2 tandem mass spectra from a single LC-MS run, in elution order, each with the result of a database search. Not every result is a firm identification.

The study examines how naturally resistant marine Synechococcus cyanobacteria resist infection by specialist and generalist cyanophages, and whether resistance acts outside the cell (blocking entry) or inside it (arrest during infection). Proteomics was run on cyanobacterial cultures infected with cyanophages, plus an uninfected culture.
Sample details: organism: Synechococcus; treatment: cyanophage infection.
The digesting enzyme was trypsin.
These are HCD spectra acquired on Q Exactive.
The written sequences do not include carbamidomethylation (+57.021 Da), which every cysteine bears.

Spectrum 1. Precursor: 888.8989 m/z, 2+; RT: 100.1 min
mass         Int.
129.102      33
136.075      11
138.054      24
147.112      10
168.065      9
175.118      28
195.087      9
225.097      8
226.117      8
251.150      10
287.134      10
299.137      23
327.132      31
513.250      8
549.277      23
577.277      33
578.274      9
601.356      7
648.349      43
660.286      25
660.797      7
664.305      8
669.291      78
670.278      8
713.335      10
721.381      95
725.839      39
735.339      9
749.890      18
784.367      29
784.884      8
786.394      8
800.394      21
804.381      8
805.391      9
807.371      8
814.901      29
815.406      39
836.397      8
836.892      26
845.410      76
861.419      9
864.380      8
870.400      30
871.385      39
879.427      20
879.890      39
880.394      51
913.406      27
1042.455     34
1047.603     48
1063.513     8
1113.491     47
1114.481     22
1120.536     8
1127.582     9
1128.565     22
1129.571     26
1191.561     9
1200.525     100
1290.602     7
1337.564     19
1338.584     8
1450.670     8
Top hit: YYLHSAEEAAEH(+15.99)NAR [moderate]
Peak annotations: {"imm Y": 136.08, "y1": 175.12, "HS internal": 225.10, "LH internal": 251.15, "a2": 299.14, "b2": 327.13, "y4": 513.25, "a4": 549.28, "b4": 577.28, "y12-H2O++": 660.29, "b5": 664.31, "y12++": 669.29, "y6": 713.34, "y13++": 725.84, "b6": 735.34, "y7": 784.37, "y14++": 807.37, "b7": 864.38, "p-H2O++": 879.89, "p-NH3++": 880.39, "y8": 913.41, "y9": 1042.46, "y10": 1113.49, "y11": 1200.53, "y12": 1337.56, "y13": 1450.67}

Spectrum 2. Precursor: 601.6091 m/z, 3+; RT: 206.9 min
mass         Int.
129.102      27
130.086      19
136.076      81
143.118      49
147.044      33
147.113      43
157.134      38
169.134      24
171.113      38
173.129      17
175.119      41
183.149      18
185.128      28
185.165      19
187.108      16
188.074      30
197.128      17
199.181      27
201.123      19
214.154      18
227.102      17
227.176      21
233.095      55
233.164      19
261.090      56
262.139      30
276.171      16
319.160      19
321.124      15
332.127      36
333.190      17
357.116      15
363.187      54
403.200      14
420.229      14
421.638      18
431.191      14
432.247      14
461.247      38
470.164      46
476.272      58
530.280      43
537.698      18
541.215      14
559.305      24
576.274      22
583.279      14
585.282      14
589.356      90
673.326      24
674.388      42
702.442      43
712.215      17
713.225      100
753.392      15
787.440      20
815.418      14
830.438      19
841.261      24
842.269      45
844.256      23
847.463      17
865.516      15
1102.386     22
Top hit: MEAVLDEPYILLTDK with an iron(III) ion in place of three protons (+52.911 Da); the site is not settled [high]
Peak annotations: {"y1-H2O": 129.10, "y1-NH3": 130.09, "imm Y": 136.08, "y1": 147.11, "a2": 233.10, "b2": 261.09, "y2": 262.14, "b3": 332.13, "y3": 363.19, "y4": 476.27, "y5": 589.36, "y6": 702.44, "b6": 712.22, "b7": 841.26}